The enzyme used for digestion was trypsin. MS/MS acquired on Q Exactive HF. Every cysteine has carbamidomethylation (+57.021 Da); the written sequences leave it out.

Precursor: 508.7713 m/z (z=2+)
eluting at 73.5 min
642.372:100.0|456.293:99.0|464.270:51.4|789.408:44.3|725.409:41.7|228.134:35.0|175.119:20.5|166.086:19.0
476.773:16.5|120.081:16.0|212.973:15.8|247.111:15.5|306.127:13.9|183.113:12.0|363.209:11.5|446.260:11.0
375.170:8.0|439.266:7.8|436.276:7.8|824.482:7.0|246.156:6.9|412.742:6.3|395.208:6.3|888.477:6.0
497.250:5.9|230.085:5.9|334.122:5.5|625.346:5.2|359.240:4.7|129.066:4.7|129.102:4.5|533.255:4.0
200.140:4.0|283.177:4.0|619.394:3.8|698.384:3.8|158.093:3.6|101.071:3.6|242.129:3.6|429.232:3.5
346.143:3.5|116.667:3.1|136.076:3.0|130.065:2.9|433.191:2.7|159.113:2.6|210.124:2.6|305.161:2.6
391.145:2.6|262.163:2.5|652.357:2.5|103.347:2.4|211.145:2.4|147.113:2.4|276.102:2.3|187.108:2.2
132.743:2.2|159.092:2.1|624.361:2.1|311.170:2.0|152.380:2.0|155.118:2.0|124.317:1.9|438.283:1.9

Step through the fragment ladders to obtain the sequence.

The precursor m/z of 508.7713 at charge 2+ translates to a neutral mass of 1015.528 Da.

Start at 19.018 (water plus a proton) and follow the y series from the C-terminus:
y1 175.119: +156.101 = R
y2 246.156: +71.037 = A
y3 359.240: +113.084 = L/I
y4 456.293: +97.053 = P
y5 642.372: +186.079 = W
y6 789.408: +147.036 = M(+15.99)
y7 888.477: +99.069 = V
Last y ion to MH+: 128.06 = possibly Q, or A + G (order not shown)

With a proton (1.007) as the starting point, the b ladder from the N-terminus reads:
b(n) 129.066: +128.059 = possibly Q, or A + G (order not shown)
b(n) 228.134: +99.068 = V
b(n) 375.170: +147.036 = M(+15.99)

So far the sequence reads (128.059 Da)VM[Oxidation]WPLAR, with masses in place of the unread parts. Read L as L or I.

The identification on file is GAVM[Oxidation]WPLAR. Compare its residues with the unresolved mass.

The gap of 128.059 is GA, calculated 128.059.
The whole peptide comes to 1015.527 Da, against 1015.528 measured.

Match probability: 99%
Peak assignments: a2 = 101.071, b2 = 129.066, y1-NH3 = 158.093, immonium W = 159.092, y1 = 175.119, a3 = 200.140, b3-H2O = 210.124, internal PL = 211.145, b3 = 228.134, y2 = 246.156, internal VM[Oxidation] = 247.111, internal M[Oxidation]W-CO = 306.127, b4-CH4SO = 311.170, internal M[Oxidation]W = 334.122, y3 = 359.240, y6-CH4SO^2 = 363.209, b4 = 375.170, y6^2 = 395.208, internal VM[Oxidation]W = 433.191, y4-H2O = 438.283, y4-NH3 = 439.266, y4 = 456.293, precursor-CH4SO^2 = 476.773, b5-CH4SO = 497.250, y5-NH3 = 625.346, y5 = 642.372, y6-CH4SO = 725.409, y6 = 789.408, y7-CH4SO = 824.482, y7 = 888.477